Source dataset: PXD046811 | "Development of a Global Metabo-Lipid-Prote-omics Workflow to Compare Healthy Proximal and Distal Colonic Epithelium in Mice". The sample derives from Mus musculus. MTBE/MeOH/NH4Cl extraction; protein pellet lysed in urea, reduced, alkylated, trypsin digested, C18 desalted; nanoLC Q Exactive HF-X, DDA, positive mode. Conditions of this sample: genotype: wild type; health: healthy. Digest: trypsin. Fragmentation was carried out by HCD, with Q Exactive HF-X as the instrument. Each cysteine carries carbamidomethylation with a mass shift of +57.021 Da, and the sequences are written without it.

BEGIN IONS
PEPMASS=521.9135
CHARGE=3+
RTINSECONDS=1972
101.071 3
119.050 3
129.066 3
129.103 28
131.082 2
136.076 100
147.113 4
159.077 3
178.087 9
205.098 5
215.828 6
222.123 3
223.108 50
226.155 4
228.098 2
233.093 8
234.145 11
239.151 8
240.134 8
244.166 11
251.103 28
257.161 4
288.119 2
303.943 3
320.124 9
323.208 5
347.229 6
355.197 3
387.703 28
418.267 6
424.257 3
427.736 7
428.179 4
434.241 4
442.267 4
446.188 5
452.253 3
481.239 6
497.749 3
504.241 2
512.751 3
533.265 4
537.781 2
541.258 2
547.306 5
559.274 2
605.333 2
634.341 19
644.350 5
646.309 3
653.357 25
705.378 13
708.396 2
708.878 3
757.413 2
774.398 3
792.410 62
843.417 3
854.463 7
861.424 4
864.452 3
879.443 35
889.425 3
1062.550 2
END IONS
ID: EDSGTISSSHSTLSR
Reliability: 0.60
Not ruled out: something unlisted [0.40]
Observed mass: 1562.719 Da
What each peak is: 481.239 y9++ | 537.781 y10++
Further peaks fit a co-eluting peptide: YSSASEAISK/2 at m/z 521.76, with 147.113 y1+ | 234.145 y2+ | 251.103 b2+ | 347.229 y3+ | 418.267 y4+ | 547.306 y5+ | 634.341 y6+ | 705.378 y7+ | 792.410 y8+ | 879.443 y9+